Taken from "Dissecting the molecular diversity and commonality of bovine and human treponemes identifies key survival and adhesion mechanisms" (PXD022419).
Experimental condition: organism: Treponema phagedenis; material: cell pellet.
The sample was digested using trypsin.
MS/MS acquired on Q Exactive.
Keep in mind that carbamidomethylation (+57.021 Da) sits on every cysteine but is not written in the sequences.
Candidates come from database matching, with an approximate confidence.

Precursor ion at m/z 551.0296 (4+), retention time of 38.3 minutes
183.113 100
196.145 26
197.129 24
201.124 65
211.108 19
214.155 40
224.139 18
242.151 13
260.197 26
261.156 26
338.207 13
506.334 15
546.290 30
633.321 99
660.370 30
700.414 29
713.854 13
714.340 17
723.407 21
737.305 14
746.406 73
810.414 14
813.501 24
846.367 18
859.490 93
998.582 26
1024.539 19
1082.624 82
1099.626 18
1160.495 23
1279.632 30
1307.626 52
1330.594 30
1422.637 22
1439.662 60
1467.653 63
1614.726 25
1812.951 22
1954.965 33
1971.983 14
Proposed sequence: EVCGGPHVEHTGQLGHFVIK
Chance of being right: 0.90
Error: +2.1 ppm | Share of listed intensity explained: 21% | Bonds covered: 8 of 19 | Observed mass: 2200.089 Da
Labelled peaks:
- y2, 260.197
- y4, 506.334
- y6, 700.414
- y7, 813.501
- y9, 998.582
- y10, 1099.626
- y17, 1812.951
- b7, 737.305
- y18-18, 1954.965
- b2-18, 211.108
- a2, 201.124
Probably mixed in: QIILSGEVNK, 2+, precursor 550.82. Ions: b2 242.151, y2 261.156, y5 546.290, y6 633.321, y7 746.406, y8 859.490